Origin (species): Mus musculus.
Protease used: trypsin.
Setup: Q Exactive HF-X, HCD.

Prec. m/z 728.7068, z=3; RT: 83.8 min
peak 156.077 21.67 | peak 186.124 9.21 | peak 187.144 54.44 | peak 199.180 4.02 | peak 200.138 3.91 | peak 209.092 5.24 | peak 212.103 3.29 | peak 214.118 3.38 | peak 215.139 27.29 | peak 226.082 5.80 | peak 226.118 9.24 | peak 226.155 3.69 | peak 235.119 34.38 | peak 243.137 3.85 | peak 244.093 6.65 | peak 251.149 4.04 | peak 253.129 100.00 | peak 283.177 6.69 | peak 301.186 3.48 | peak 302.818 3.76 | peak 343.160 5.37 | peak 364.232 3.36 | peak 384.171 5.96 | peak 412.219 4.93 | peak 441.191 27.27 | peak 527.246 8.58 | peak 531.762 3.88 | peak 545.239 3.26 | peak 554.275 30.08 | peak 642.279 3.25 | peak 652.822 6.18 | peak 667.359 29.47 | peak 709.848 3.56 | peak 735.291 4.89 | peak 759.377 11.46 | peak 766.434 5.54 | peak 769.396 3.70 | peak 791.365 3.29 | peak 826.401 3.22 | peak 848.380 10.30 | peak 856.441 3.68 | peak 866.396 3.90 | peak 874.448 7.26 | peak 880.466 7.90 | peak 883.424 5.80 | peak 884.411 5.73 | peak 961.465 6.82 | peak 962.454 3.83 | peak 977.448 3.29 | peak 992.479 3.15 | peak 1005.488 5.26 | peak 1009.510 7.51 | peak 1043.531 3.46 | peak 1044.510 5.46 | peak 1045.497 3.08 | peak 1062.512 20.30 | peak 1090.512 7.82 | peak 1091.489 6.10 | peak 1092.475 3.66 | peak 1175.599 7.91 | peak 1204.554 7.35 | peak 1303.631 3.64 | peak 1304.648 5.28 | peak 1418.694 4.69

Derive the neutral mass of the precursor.
Taking the proton mass 1.00728 off the m/z and then multiplying by 3 gives 2183.099 Da.

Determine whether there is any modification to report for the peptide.
No modification to report.

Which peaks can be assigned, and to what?
156.077 [y1 +H], 253.129 [y2 +P], 384.171 [y3 +M], 441.191 [y4 +G], 554.275 [y5 +L], 667.359 [y6 +I], 766.434 [y7 +V], 880.466 [y8 +N], 1009.510 [y9 +E], 215.139 [b2 +TI], 874.448 [b8], 1005.488 [b9 +M], 1062.512 [b10 +G], 531.762 [b10++], 1175.599 [b11 +I], 1304.648 [b12 +E], 652.822 [b12++], 1418.694 [b13 +N], 709.848 [b13++], 759.377 [b14++ +V], 235.119 [y2-H2O], 992.479 [y9-NH3], 856.441 [b8-H2O], 1044.510 [b10-H2O], 1045.497 [b10-NH3], 187.144 [a2], 186.124 [int(NV-CO)], 214.118 [int(NV)], 226.082 [int(EN-H2O)], 244.093 [int(EN)], 343.160 [int(ENV)]

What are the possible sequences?
TIIDKSSEMGIENVILGMPH - confident

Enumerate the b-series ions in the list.
b2, b8, b9, b10, b11, b12, b13 and b14.

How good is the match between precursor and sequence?
The error is +0.9 ppm, given a calculated m/z of 728.7062.

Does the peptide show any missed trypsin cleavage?
1, after K5.